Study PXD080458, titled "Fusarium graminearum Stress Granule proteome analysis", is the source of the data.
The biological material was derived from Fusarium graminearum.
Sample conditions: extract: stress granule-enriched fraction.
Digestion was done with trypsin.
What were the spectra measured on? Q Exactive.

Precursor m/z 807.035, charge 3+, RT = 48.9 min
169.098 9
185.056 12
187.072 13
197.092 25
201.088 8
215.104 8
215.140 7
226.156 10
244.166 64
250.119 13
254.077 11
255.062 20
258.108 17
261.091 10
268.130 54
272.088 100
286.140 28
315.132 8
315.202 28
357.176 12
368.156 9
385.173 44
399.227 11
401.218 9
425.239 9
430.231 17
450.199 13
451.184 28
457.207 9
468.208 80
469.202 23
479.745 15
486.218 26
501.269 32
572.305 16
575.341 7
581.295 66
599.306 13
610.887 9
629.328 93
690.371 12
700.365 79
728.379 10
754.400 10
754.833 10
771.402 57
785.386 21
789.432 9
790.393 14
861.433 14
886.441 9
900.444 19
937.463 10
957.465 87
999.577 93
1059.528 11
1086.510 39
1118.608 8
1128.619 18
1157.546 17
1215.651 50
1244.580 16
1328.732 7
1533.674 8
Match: (+42.01)-DNLTLWTSSDSAEGEAAGAADAPK
How sure: 0.85
Modifications: acetylation on the N-terminus
Calculated mass: 2418.0823 Da
Intensity explained: 65%
Bonds covered: 19 of 23
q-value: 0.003
Protein: 14-3-3 domain-containing protein (FUG_LOCUS257635, A0A4E9ECY4)
Residues: 245-268
Protein's organism: Gibberella zeae
Peak assignments:
| m/z | ion |
|---|---|
| 244.166 | y2 +PK |
| 315.202 | y3 +A |
| 430.231 | y4 +D |
| 501.269 | y5 +A |
| 572.305 | y6 +A |
| 629.328 | y7 +G |
| 700.365 | y8 +A |
| 771.402 | y9 +A |
| 900.444 | y10 +E |
| 957.465 | y11 +G |
| 1086.510 | y12 +E |
| 1157.546 | y13 +A |
| 1244.580 | y14 +S |
| 1533.674 | y17 +SSD |
| 272.088 | b2 +(+42.01)-DN |
| 385.173 | b3 +L |
| 486.218 | b4 +T |
| 599.306 | b5 +L |
| 785.386 | b6 +W |
| 886.441 | b7 +T |
| 226.156 | y2-H2O |
| 254.077 | b2-H2O |
| 255.062 | b2-NH3 |
| 468.208 | b4-H2O |
| 581.295 | b5-H2O |
| 357.176 | a3 |
| 169.098 | int AP |
| 187.072 | int EG |
| 201.088 | int AE |
| 215.140 | int LT |
| 258.108 | int AEG |
| 315.132 | int GAAD |
| 401.218 | int TLW |